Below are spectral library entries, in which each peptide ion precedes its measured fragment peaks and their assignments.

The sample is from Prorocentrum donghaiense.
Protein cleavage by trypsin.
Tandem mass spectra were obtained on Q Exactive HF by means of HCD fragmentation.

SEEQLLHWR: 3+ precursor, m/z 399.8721
[101.0710, 685] [imm. Q] [102.0550, 4658] [imm. E] [104.9302, 368] [110.0715, 4624] [imm. H] [120.7661, 329] [126.0548, 4873]
[129.0658, 3042] [144.0659, 536] [147.0762, 474] [153.0654, 300] [154.0493, 4238] [154.4116, 367]
[156.6526, 339] [158.0920, 357] [y1-NH3] [171.0757, 3655] [175.1185, 4355] [y1] [189.0864, 10000] [a2] [212.1027, 573]
[213.0860, 461] [217.0814, 2015] [b2] [240.0972, 2861] [int(EQ-H2O)] [241.0811, 1576] [251.1514, 486] [int(LH)] [258.1087, 2013] [int(EQ)]
[304.3832, 732] [353.1805, 1403] [int(EQL-H2O)] [361.1981, 5229] [y2] [369.1409, 1449] [371.1941, 508] [int(EQL)] [390.3094, 411]
[475.2660, 460] [481.2244, 381] [y3-NH3] [498.2559, 6533] [y3] [512.9508, 446] [611.3422, 4006] [y4] [631.9315, 395]
[724.4208, 3506] [y5] [852.4829, 570] [y6]
Estimated confidence: very strong, 99%

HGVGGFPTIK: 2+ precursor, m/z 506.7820
[110.0713, 10000] [imm. H] [110.0796, 388] [113.8135, 231] [120.0805, 398] [imm. F] [126.1273, 331] [129.1016, 2031] [y1-H2O]
[130.0859, 1874] [y1-NH3] [138.0655, 265] [147.1126, 2783] [y1] [171.1126, 231] [int(PT-CO)] [175.1184, 362] [181.0951, 329] [int(PT-H2O)]
[183.1484, 2361] [186.0327, 335] [195.0869, 3108] [b2] [199.1067, 239] [int(PT)] [211.1434, 1735] [260.1967, 494] [y2]
[276.1454, 238] [b3-H2O] [283.5943, 272] [294.1540, 320] [b3] [304.3742, 1281] [458.2945, 1368] [y4] [527.2692, 425] [a6]
[555.2629, 2703] [b6] [560.3123, 428] [688.3799, 785] [719.4116, 409] [y7] [735.3586, 1039] [b8-H2O] [753.3588, 275] [b8]
[875.4925, 1146] [y9]
Estimated confidence: very strong, 99%

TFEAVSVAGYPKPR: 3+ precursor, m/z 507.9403
[101.0708, 2222] [110.0714, 428] [120.0807, 4556] [imm. F] [129.1023, 3594] [130.0863, 492] [136.0753, 3408] [imm. Y]
[143.1177, 1385] [int(AV-CO)] [147.1126, 518] [155.0808, 712] [159.1124, 4976] [int(VS-CO)] [171.1125, 540] [int(AV)] [173.0919, 739] [int(EA-CO)]
[173.1284, 1240] [175.1183, 1349] [y1] [176.1068, 533] [183.1489, 403] [187.1077, 2578] [int(VS)] [187.1453, 403]
[188.1034, 428] [201.0861, 1494] [int(EA)] [221.1278, 10000] [a2] [228.1324, 417] [int(VAG)] [240.1340, 526] [int(AVS-H2O)] [249.1230, 2744] [b2]
[258.1442, 699] [int(AVS)] [304.3647, 531] [304.3980, 403] [348.1579, 475] [369.1753, 374] [442.2770, 582]
[497.3190, 2413] [y4] [667.3865, 720] [717.3982, 2810] [y6] [718.4111, 572] [788.4347, 2822] [y7] [797.5027, 377]
[798.5012, 420] [815.4597, 465] [887.5045, 588] [y8] [974.5355, 1630] [y9]
Estimated confidence: very strong, 99%

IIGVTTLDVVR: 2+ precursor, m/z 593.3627
[129.1023, 1334] [157.9880, 381] [164.0192, 345] [175.1183, 1934] [y1] [199.1800, 10000] [a2] [227.1753, 2786] [b2]
[227.9783, 343] [245.7419, 334] [284.1959, 2437] [b3] [304.3566, 338] [304.3914, 1469] [355.2697, 462]
[373.2533, 1283] [y3] [464.7851, 331] [488.2851, 355] [y4] [702.4128, 549] [y6] [708.2697, 348] [803.4602, 3728] [y7]
[959.5493, 7871] [y9] [1024.9783, 391] [1072.6379, 638] [y10] [1089.2581, 491]
Estimated confidence: very strong, 99%

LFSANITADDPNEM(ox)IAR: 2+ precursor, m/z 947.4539
[120.0808, 3508] [imm. F] [175.1189, 2695] [y1] [183.1126, 1387] [186.0870, 1222] [int(AN)] [200.1390, 1366] [int(NI-CO)] [228.1341, 1534] [int(NI)]
[233.1645, 4858] [a2] [243.1081, 1722] [246.1545, 1414] [y2] [261.1590, 3250] [b2] [273.1185, 3318] [int(SAN)] [330.1800, 2272] [b3-H2O]
[339.1659, 1781] [348.1899, 2107] [b3] [373.2589, 1193] [386.2028, 2451] [int(SANI)] [401.2198, 1615] [b4-H2O] [470.2364, 1456]
[488.2474, 1985] [505.2815, 1232] [506.2723, 1316] [y4] [516.2444, 3201] [b5-NH3] [533.2721, 2389] [b5] [601.3338, 1381]
[646.3541, 1758] [b6] [656.3731, 4963] [769.4583, 2448] [782.4150, 7700] [y7-CH4SO] [846.4118, 10000] [y7] [897.4376, 1628] [y8-CH4SO]
[961.4376, 2639] [y8] [971.5155, 2028] [1012.4739, 1497] [1076.4677, 2935] [y9] [1083.5051, 2659] [y10-CH4SO] [1147.5012, 3584] [y10]
[1184.5507, 7041] [y11-CH4SO] [1248.5466, 8726] [y11] [1361.6198, 1309] [y12] [1512.6989, 2070]
Estimated confidence: very strong, 99%